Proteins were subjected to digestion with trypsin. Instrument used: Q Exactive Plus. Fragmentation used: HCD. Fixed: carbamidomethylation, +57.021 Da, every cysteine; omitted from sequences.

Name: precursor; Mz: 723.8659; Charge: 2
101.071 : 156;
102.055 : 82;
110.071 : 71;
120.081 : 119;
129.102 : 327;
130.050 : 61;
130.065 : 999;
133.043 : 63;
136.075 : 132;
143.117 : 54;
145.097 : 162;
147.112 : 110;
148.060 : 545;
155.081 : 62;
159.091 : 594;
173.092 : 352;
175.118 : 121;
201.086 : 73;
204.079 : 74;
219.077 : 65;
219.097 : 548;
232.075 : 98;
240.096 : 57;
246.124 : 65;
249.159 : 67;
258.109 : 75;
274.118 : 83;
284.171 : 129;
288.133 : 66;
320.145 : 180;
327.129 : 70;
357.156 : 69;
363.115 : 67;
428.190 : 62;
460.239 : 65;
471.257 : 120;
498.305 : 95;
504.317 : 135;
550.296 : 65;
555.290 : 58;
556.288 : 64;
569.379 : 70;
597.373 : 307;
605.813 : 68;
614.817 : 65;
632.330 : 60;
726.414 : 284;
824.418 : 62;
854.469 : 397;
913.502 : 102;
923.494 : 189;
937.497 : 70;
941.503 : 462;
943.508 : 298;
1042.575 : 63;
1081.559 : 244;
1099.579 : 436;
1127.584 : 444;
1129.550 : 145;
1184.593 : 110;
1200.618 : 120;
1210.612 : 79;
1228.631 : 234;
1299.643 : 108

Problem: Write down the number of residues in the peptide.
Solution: Its length is 12 residues.

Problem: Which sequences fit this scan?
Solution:
1. VREIVEQSWTAE (prob. 0.99)

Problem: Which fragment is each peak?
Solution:
y1 +E: 148.06
y2 +A: 219.10
y3 +T: 320.15
b4: 498.31
b5 +V: 597.37
b6 +E: 726.41
b7 +Q: 854.47
b8 +S: 941.50
b8++: 471.26
b9 +W: 1127.58
b10 +T: 1228.63
b10++: 614.82
y1-H2O: 130.05
y2-H2O: 201.09
b8-H2O: 923.49
b9-H2O++: 555.29
b10-H2O: 1210.61
b10-H2O++: 605.81
a5: 569.38
internal-TA-CO: 145.10
internal-TA-H2O: 155.08
internal-TA: 173.09
internal-EQ-H2O: 240.10
internal-SW-CO: 246.12
internal-EQ: 258.11
internal-SW: 274.12
internal-WT: 288.13
imm Q: 101.07
imm E: 102.06
imm W: 159.09

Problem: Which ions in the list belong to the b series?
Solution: b4, b5, b6, b7, b8, b9 and b10.

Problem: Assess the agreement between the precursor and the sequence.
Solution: The computed m/z is 723.8648; the error is therefore +1.5 ppm.